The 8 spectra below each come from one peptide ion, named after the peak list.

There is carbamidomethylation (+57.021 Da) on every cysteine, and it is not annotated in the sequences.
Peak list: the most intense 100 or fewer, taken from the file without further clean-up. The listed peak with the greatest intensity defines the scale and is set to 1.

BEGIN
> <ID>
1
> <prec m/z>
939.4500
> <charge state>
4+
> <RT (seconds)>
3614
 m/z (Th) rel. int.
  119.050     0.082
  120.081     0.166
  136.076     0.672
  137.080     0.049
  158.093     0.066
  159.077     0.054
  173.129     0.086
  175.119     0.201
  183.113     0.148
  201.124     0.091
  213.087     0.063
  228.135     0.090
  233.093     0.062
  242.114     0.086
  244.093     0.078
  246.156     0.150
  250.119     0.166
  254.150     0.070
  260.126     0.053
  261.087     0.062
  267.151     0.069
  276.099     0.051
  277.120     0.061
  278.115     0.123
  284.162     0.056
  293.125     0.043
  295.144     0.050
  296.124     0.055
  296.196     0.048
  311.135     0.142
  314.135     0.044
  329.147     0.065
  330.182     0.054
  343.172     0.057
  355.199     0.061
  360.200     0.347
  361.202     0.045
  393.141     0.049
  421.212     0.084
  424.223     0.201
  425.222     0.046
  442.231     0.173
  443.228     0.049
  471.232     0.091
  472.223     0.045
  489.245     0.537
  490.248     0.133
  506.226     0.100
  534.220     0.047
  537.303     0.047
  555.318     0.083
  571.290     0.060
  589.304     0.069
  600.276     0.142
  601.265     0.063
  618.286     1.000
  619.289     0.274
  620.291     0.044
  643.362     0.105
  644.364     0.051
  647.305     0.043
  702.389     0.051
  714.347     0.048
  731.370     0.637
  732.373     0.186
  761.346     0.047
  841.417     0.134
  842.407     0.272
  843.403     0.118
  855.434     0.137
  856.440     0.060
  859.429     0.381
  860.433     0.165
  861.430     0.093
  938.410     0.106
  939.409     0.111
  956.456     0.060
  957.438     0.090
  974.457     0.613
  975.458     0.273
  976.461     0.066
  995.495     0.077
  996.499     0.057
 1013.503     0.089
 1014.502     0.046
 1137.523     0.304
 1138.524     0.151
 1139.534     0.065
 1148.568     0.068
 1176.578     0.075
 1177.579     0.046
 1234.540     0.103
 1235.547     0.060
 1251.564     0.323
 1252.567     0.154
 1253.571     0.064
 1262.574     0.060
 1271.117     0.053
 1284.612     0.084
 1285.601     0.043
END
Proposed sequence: ISATSIFFESMPYK[+42.0106]VNPDTGYINYDQLEENAR (90%)
Modifications: acetylation on K14
Protein's organism: Homo sapiens
Measured neutral mass: 3753.771 Da
Order taken from the database: I1-S2, A3-I22
Ion assignments: 120.08: Imm-F; 136.08: Imm-Y; 137.08: Imm-Y isotope; 158.09: y1-NH3; 159.08: SA internal; 173.13: a2; 175.12: y1; 183.11: b2-H2O; 201.12: b2; 213.09: PD internal; 228.14: IN internal; 242.11: SAT-H2O internal; 244.09: DQ internal; 246.16: y2; 250.12: NY-CO internal; 254.15: b3-H2O; 260.13: SAT internal; 267.15: FF-CO internal; 277.12: FE internal; 278.12: NY internal; 295.14: FF internal; 296.12: PDT-H2O internal; 314.14: PDT internal; 343.17: y3-NH3; 355.20: b4-H2O; 360.20: y3; 361.20: y3 isotope; 393.14: NYD internal; 421.21: y7-H2O 2+; 442.23: b5-H2O; 471.23: y4-H2O; 489.25: y4; 490.25: y4 isotope; 506.23: INYD internal; 534.22: PDTGY internal; 555.32: b6-H2O; 600.28: y5-H2O; 601.27: y5-NH3; 618.29: y5; 619.29: y5 isotope; 620.29: y5 2nd isotope; 647.31: PDTGYI internal; 702.39: b7-H2O; 714.35: y6-NH3; 731.37: y6; 732.37: y6 isotope; 841.42: y7-H2O; 842.41: y7-NH3; 843.40: y7-NH3 isotope; 859.43: y7; 860.43: y7 isotope; 861.43: y7 2nd isotope; 957.44: y8-NH3; 974.46: y8; 975.46: y8 isotope; 976.46: y8 2nd isotope; 1137.52: y9; 1138.52: y9 isotope; 1139.53: y9 2nd isotope; 1234.54: y10-NH3; 1235.55: y10-NH3 isotope; 1251.56: y10; 1252.57: y10 isotope; 1253.57: y10 2nd isotope

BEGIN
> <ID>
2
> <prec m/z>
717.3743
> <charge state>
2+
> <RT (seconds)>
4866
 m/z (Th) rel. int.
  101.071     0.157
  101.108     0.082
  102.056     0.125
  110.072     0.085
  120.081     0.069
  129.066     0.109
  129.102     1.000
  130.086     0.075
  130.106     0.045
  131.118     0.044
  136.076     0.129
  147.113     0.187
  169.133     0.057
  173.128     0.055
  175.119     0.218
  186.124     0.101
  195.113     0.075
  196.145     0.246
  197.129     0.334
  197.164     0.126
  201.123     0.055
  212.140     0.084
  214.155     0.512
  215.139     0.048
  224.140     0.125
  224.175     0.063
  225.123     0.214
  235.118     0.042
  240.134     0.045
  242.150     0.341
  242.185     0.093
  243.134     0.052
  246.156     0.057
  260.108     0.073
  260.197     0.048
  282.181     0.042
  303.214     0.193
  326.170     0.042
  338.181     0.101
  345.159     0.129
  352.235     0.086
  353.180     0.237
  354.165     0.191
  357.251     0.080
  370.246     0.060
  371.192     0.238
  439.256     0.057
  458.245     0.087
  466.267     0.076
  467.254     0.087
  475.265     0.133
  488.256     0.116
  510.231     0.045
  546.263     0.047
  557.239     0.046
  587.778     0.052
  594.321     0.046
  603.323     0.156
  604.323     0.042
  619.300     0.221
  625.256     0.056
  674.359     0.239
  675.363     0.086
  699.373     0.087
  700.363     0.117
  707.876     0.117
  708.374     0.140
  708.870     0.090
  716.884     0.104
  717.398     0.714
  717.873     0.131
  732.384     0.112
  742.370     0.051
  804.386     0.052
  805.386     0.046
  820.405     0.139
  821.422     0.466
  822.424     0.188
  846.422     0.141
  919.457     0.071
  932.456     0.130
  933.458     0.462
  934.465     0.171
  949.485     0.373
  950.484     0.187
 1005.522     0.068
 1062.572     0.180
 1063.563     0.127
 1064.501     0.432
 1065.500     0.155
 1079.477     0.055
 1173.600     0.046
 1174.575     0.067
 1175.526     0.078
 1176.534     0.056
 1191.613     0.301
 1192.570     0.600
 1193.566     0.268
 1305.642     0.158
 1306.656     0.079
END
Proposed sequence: QIEIQFAQGDRK with an M+1 precursor (90%)
Modifications: none
Measured neutral mass: 1432.734 Da (M+1 peak)
Order taken from the database: Q1-I2, G9-D10
Ion assignments: 101.07: a1; 101.11: Imm-K; 102.06: Imm-E; 120.08: Imm-F; 129.10: y1-H2O; 130.09: y1-NH3; 130.11: y1-H2O isotope; 147.11: y1; 214.16: a2; 215.14: IE-CO internal; 224.14: b2-H2O; 225.12: b2-NH3; 242.15: b2; 243.13: IE internal; 303.21: y2; 353.18: b3-H2O; 354.17: b3-NH3; 371.19: b3; 466.27: b4-H2O; 467.25: b4-NH3; 475.27: y4; 594.32: b5-H2O; 603.32: y5; 604.32: y5 isotope; 674.36: y6; 675.36: y6 isotope; 707.88: precursor-H2O 2+; 708.37: precursor-NH3 2+; 708.87: precursor-NH3 2+ isotope; 716.88: precursor 2+; 742.37: b6-NH3; 821.42: y7; 822.42: y7 isotope; 932.46: y8-NH3; 933.46: y8-NH3 isotope; 934.47: y8-NH3 2nd isotope; 949.49: y8; 950.48: y8 isotope; 1062.57: y9; 1173.60: y10-H2O; 1174.58: y10-NH3; 1191.61: y10

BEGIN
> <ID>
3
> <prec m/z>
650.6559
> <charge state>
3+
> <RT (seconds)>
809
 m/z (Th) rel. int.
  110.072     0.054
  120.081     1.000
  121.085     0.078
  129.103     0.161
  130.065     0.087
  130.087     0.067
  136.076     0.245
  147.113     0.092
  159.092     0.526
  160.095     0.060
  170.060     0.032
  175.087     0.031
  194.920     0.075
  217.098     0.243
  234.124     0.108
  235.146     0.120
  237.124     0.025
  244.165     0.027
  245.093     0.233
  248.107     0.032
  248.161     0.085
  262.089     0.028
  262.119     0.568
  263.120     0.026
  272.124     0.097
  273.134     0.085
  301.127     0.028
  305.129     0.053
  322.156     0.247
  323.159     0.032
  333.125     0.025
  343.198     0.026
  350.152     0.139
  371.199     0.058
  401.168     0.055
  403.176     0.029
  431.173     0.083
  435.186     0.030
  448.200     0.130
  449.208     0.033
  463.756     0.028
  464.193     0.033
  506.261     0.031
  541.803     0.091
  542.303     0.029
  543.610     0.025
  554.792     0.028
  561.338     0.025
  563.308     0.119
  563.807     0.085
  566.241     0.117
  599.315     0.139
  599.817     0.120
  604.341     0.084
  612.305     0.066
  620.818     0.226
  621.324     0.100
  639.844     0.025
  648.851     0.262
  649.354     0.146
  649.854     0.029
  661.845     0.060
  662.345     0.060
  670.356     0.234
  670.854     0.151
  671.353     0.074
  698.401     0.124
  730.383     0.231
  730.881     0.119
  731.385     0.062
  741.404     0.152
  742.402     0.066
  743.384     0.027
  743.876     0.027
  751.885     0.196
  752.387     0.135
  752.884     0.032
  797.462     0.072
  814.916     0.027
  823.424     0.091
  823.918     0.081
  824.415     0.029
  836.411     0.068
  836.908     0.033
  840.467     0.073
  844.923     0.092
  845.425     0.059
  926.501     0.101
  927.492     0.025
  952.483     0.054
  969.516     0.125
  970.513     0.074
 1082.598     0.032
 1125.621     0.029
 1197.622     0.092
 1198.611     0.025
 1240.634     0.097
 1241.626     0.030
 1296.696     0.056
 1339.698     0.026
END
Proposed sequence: FNWYVDGVEVHNAK[+43.0058]TK (99%)
Modifications: carbamylation on K14
Measured neutral mass: 1948.946 Da
Order taken from the database: F1-N2, G7-V8, N12-K14
Ion assignments: 110.07: Imm-H; 120.08: Imm-F; 121.09: Imm-F isotope; 129.10: y1-H2O; 130.09: y1-NH3; 136.08: Imm-Y; 147.11: y1; 159.09: Imm-W; 160.10: Imm-W isotope; 234.12: a2; 245.09: b2-NH3; 248.16: y2; 262.12: b2; 263.12: b2 isotope; 272.12: VDG internal; 273.13: NW-CO internal; 301.13: NW internal; 322.16: WY-CO internal; 323.16: WY-CO internal isotope; 350.15: WY internal; 371.20: y6 2+; 401.17: DGVE internal; 431.17: b3-NH3; 435.19: YVDG internal; 448.20: b3; 449.21: b3 isotope; 464.19: NWY internal; 554.79: y10-NH3 2+; 563.31: y10 2+; 563.81: y10 2+ isotope; 604.34: y5; 612.31: y11-NH3 2+; 620.82: y11 2+; 621.32: y11 2+ isotope; 661.85: y12-NH3 2+; 662.35: y12-NH3 2+ isotope; 670.36: y12 2+; 670.85: y12 2+ isotope; 671.35: y12 2+ 2nd isotope; 741.40: y6; 742.40: y6 isotope; 743.38: y13-NH3 2+; 751.89: y13 2+; 752.39: y13 2+ isotope; 752.88: y13 2+ 2nd isotope; 836.41: y14-NH3 2+; 836.91: y14-NH3 2+ isotope; 840.47: y7; 844.92: y14 2+; 845.43: y14 2+ isotope; 952.48: y8-NH3; 969.52: y8; 970.51: y8 isotope; 1125.62: y10; 1240.63: y11; 1339.70: y12

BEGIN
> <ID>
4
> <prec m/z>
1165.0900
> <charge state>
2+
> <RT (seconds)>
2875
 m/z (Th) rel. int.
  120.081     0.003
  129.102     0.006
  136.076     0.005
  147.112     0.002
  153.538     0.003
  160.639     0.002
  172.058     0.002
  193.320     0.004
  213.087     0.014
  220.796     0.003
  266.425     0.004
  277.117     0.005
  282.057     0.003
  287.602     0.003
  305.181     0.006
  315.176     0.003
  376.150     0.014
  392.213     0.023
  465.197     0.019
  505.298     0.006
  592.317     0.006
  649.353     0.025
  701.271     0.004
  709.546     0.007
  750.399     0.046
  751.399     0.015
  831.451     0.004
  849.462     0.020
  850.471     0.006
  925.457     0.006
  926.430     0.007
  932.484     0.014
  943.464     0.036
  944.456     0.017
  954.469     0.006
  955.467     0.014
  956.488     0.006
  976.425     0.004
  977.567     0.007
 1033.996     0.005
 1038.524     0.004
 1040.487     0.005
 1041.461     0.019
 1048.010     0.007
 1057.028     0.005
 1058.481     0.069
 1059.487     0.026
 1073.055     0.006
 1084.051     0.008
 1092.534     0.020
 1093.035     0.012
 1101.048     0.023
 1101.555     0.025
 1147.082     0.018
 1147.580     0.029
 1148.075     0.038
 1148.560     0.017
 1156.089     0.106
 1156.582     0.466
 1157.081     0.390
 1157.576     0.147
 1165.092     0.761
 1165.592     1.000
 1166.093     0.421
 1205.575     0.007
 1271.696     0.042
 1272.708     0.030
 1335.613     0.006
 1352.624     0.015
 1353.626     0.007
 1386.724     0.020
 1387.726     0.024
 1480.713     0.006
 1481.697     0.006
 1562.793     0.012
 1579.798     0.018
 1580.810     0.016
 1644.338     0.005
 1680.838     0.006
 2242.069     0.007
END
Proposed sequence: QGSTQGRLDDFFKVTGSLSSAK (99%)
Modifications: none
Protein's organism: Homo sapiens
Measured neutral mass: 2328.165 Da
Order taken from the database: G2-D9, G16-S17, S20-A21
Ion assignments: 120.08: Imm-F; 129.10: y1-H2O; 147.11: y1; 305.18: y3; 392.21: y4; 505.30: y5; 649.35: y7; 750.40: y8; 751.40: y8 isotope; 831.45: y9-H2O; 849.46: y9; 850.47: y9 isotope; 925.46: b9-H2O; 926.43: b9-NH3; 943.46: b9; 977.57: y10; 1040.49: b10-H2O; 1041.46: b10-NH3; 1048.01: b20-NH3 2+; 1058.48: b10; 1059.49: b10 isotope; 1092.53: y21-NH3 2+; 1093.04: y21-NH3 2+ isotope; 1101.05: y21 2+; 1101.56: y21 2+ isotope; 1156.09: precursor-H2O 2+; 1156.58: precursor-NH3 2+; 1157.08: precursor-NH3 2+ isotope; 1157.58: precursor-NH3 2+ 2nd isotope; 1165.09: precursor 2+; 1165.59: precursor 2+ isotope; 1166.09: precursor 2+ 2nd isotope; 1271.70: y12; 1272.71: y12 isotope; 1335.61: b12-NH3; 1352.62: b12; 1353.63: b12 isotope; 1386.72: y13; 1387.73: y13 isotope; 1480.71: b13; 1579.80: b14; 1580.81: b14 isotope; 1680.84: b15

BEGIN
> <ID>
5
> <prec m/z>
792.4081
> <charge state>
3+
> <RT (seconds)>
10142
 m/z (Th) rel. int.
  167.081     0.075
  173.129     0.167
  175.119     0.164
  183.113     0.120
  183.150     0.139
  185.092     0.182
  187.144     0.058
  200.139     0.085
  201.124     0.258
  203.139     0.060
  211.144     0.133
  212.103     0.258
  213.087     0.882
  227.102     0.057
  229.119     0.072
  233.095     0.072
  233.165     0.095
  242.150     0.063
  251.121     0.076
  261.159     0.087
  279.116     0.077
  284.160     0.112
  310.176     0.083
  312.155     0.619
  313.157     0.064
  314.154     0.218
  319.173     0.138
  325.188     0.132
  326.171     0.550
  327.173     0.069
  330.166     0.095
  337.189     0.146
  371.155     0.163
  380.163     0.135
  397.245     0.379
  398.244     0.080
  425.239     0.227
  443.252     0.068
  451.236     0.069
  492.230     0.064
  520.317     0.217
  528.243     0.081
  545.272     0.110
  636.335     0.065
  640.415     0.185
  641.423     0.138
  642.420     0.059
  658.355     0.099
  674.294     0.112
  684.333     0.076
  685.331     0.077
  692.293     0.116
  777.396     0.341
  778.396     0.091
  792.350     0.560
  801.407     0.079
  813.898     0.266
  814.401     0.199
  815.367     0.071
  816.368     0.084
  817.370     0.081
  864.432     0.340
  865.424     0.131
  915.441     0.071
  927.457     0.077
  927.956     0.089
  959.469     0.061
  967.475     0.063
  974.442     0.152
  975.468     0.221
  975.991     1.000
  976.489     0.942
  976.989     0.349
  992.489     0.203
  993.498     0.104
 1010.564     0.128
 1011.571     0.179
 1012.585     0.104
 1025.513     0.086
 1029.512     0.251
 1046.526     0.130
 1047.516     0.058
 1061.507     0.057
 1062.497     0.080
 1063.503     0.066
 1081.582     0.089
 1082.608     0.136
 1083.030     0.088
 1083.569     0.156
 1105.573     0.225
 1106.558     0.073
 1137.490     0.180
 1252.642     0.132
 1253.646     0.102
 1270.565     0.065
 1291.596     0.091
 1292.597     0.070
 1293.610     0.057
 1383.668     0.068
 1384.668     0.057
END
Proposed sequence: IPDVPNLPEIPSRCEIPEGSR (99%)
Modifications: only the fixed ones
Protein's organism: Homo sapiens
Measured neutral mass: 2374.202 Da
Order taken from the database: I1-P2, P8-E15, P17-E18, G19-S20
Ion assignments: 175.12: y1; 183.15: a2; 211.14: b2; 312.16: PDV internal; 313.16: PDV internal isotope; 319.17: y3; 325.19: PNL internal; 326.17: b3; 327.17: b3 isotope; 371.16: PEGS internal; 397.25: a4; 398.24: a4 isotope; 425.24: b4; 528.24: y5-NH3; 545.27: y5; 636.34: b6; 658.36: y6; 813.90: y14 2+; 814.40: y14 2+ isotope; 927.46: y16 2+; 927.96: y16 2+ isotope; 967.48: y17-NH3 2+; 975.99: y17 2+; 976.49: y17 2+ isotope; 976.99: y17 2+ 2nd isotope; 1025.51: y18 2+; 1083.03: y19 2+; 1383.67: y12-NH3; 1384.67: y12-NH3 isotope

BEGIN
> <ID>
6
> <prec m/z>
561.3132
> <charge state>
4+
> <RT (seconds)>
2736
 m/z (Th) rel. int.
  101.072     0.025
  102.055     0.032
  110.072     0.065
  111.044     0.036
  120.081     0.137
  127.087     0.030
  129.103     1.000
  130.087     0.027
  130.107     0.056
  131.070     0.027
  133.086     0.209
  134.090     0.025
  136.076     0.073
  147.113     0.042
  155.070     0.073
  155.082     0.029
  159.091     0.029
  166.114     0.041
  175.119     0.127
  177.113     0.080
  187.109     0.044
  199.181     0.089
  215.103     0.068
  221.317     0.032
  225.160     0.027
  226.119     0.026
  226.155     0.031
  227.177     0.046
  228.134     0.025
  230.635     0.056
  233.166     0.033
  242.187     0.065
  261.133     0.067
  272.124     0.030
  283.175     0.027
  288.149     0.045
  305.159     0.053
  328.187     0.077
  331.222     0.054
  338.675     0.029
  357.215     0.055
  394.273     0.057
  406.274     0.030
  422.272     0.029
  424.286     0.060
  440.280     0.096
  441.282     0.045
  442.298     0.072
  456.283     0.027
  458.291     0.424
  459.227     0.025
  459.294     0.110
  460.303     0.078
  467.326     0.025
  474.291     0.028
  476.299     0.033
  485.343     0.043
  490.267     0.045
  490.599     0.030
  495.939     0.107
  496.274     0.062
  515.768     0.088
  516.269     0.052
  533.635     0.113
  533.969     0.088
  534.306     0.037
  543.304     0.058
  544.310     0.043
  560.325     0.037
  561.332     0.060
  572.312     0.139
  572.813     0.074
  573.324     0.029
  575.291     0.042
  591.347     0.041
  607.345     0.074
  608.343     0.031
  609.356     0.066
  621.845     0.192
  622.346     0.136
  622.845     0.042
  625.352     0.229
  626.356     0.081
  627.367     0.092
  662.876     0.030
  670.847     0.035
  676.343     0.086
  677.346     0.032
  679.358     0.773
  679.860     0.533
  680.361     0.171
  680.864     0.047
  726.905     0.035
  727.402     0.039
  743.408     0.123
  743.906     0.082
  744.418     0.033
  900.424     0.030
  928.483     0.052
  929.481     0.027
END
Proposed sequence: RTEKKLKDVLLQVDDERR with an M+1 precursor (90%)
Modifications: none
Protein's organism: Homo sapiens
Measured neutral mass: 2241.224 Da (M+1 peak)
Order taken from the database: R1-K5, Q12-D14
Ion assignments: 101.07: Imm-Q; 102.06: Imm-E; 166.11: y2 2+; 175.12: y1; 230.64: y3 2+; 288.15: y4 2+; 328.19: DVL internal; 331.22: y2; 357.22: LKD internal; 456.28: LKDV internal; 459.23: y7 2+; 495.94: y12 3+; 496.27: y12 3+ isotope; 515.77: y8 2+; 516.27: y8 2+ isotope; 533.64: y13 3+; 533.97: y13 3+ isotope; 534.31: y13 3+ 2nd isotope; 572.31: y9 2+; 572.81: y9 2+ isotope; 575.29: y4; 621.85: y10 2+; 622.35: y10 2+ isotope; 622.85: y10 2+ 2nd isotope; 670.85: y11-NH3 2+; 679.36: y11 2+; 679.86: y11 2+ isotope; 680.36: y11 2+ 2nd isotope; 680.86: y11 2+ 3rd isotope; 743.41: y12 2+; 743.91: y12 2+ isotope; 900.42: y7-NH3

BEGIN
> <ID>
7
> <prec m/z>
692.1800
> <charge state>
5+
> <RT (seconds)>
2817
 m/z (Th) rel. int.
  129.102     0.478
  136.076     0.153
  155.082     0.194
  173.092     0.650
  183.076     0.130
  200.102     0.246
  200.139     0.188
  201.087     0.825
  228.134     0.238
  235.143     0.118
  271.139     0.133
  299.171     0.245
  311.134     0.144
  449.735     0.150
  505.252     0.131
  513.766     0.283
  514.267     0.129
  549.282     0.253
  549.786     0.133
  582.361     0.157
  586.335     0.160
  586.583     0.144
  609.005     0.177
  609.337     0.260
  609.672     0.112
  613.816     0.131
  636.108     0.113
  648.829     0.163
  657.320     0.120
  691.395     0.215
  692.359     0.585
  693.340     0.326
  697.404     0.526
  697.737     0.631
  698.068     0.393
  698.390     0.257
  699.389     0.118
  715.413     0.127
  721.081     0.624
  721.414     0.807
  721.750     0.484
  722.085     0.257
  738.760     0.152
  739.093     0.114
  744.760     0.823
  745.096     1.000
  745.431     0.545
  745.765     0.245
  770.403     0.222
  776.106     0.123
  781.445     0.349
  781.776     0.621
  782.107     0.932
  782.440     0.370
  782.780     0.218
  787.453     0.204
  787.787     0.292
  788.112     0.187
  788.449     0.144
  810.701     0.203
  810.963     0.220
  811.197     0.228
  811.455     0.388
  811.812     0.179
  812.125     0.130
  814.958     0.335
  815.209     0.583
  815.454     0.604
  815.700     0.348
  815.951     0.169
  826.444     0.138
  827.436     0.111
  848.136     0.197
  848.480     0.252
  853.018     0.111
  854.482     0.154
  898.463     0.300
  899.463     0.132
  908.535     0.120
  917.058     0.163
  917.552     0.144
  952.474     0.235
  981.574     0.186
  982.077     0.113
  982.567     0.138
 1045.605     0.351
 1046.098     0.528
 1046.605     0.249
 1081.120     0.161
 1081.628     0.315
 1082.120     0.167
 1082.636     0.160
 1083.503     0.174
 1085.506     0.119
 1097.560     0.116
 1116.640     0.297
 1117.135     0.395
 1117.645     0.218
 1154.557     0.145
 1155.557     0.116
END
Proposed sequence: AEAEKQLQQAQAAGAEQEVEKFTKRLVKVTK (99%)
Modifications: none
Protein's organism: Homo sapiens
Measured neutral mass: 3455.864 Da
Order taken from the database: A1-E2, A3-Q6, G14-A15, E18-K31
Ion assignments: 129.10: y1-H2O; 173.09: a2; 183.08: b2-H2O; 200.10: AAG internal; 201.09: b2; 271.14: AQA internal; 449.74: b8 2+; 505.25: b9-NH3 2+; 513.77: b9 2+; 514.27: b9 2+ isotope; 549.28: b10 2+; 549.79: b10 2+ isotope; 648.83: b12 2+; 657.32: b6; 697.40: y18 3+; 697.74: y18 3+ isotope; 698.07: y18 3+ 2nd isotope; 721.08: y19 3+; 721.41: y19 3+ isotope; 721.75: y19 3+ 2nd isotope; 722.09: y19 3+ 3rd isotope; 744.76: y20 3+; 745.10: y20 3+ isotope; 745.43: y20 3+ 2nd isotope; 745.77: y20 3+ 3rd isotope; 770.40: b7; 787.45: y21 3+; 787.79: y21 3+ isotope; 853.02: y14 2+; 898.46: b8; 899.46: b8 isotope; 908.54: y15-NH3 2+; 917.06: y15 2+; 917.55: y15 2+ isotope; 981.57: y16 2+; 982.08: y16 2+ isotope; 1045.61: y18 2+; 1046.10: y18 2+ isotope; 1046.61: y18 2+ 2nd isotope; 1081.12: y19 2+; 1081.63: y19 2+ isotope; 1082.12: y19 2+ 2nd isotope; 1097.56: b10; 1116.64: y20 2+; 1117.14: y20 2+ isotope; 1117.65: y20 2+ 2nd isotope

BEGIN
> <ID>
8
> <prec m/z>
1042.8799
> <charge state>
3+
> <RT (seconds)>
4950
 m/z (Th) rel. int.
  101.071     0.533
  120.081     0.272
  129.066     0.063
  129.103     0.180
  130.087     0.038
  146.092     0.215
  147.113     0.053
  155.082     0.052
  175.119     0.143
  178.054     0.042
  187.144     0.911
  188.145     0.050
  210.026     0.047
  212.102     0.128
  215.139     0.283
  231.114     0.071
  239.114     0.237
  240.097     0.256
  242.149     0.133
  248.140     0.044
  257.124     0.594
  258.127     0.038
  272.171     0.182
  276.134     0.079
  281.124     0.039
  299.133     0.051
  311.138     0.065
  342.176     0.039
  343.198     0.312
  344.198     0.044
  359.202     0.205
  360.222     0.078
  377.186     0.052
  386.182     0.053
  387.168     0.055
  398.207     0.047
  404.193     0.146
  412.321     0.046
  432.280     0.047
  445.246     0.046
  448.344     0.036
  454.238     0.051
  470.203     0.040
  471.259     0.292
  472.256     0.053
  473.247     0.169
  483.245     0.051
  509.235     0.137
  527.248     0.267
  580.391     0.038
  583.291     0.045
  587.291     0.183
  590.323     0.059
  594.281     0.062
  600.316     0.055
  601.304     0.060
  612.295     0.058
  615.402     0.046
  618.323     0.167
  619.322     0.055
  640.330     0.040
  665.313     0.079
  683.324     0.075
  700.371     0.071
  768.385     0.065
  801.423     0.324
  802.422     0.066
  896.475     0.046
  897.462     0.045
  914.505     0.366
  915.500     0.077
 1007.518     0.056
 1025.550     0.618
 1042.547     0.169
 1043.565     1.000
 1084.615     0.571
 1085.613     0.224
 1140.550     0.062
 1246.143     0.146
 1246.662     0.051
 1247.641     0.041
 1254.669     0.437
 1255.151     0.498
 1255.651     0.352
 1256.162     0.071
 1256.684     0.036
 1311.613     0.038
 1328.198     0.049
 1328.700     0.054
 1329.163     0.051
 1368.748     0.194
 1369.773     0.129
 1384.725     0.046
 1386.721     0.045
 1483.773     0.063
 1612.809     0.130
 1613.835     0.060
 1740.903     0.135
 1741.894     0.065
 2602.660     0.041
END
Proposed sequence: TLQQFPGGSIDLQKEDNGIGILTLNNPSR with an M+1 precursor (90%)
Modifications: none
Protein's organism: Homo sapiens
Measured neutral mass: 3125.618 Da (M+1 peak)
Order taken from the database: T1-L2, P6-Q13, N17-I19, G20-I21, P27-S28
Ion assignments: 101.07: Imm-Q; 120.08: Imm-F; 155.08: PG internal; 175.12: y1; 187.14: a2; 212.10: NP internal; 215.14: b2; 242.15: LQ internal; 248.14: QF-CO internal; 257.12: QQ internal; 258.13: QQ internal isotope; 276.13: QF internal; 281.12: NPS-H2O internal; 299.13: NPS internal; 342.18: y3-NH3; 343.20: b3; 359.20: y3; 404.19: QQF internal; 454.24: b4-NH3; 471.26: b4; 473.25: y4; 527.25: PGGSID internal; 587.29: y5; 600.32: b5-H2O; 601.30: b5-NH3; 618.32: b5; 619.32: b5 isotope; 700.37: y6; 801.42: y7; 802.42: y7 isotope; 897.46: y8-NH3; 914.51: y8; 915.50: y8 isotope; 1042.55: precursor 3+; 1084.62: y10; 1085.61: y10 isotope; 1246.14: y24-NH3 2+; 1254.67: y24 2+; 1328.20: y25 2+; 1328.70: y25 2+ isotope; 1368.75: y13; 1483.77: y14; 1612.81: y15; 1740.90: y16; 1741.89: y16 isotope

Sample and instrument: The sample was obtained from Homo sapiens. Digestion: trypsin. MS2 fragmentation method: HCD.